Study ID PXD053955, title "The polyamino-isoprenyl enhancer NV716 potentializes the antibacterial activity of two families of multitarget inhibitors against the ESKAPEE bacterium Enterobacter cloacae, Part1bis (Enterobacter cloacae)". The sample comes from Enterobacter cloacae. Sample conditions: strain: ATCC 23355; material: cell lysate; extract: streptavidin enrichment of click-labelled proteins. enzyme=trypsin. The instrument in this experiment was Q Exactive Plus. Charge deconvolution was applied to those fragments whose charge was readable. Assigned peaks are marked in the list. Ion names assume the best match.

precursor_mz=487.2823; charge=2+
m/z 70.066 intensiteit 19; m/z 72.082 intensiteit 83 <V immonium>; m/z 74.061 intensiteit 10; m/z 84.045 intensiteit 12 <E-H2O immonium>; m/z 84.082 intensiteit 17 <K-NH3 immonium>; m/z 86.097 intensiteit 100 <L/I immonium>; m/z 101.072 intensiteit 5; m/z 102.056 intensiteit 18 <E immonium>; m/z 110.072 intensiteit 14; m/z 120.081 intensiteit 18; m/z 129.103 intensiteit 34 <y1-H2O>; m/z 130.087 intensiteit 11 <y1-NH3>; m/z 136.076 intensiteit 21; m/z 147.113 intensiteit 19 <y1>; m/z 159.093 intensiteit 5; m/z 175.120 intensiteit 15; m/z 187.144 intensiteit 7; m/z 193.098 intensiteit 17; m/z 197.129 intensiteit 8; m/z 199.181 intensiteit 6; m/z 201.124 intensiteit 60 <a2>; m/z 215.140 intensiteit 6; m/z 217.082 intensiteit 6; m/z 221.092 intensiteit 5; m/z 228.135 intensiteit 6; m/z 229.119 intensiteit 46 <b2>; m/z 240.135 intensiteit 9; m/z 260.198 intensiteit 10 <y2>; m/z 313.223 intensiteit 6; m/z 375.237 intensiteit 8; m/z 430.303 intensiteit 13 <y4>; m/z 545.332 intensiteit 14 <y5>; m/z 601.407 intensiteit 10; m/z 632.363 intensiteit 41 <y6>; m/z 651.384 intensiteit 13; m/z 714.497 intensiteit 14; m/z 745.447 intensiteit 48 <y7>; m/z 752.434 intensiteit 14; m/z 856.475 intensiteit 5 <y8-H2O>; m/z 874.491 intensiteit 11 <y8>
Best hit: VEISN(+0.98)GLLK
Estimated confidence: secure
Formula: C43H76N10O15; Monoisotopic mass: 972.5492 Da; Measured neutral mass: 972.550 Da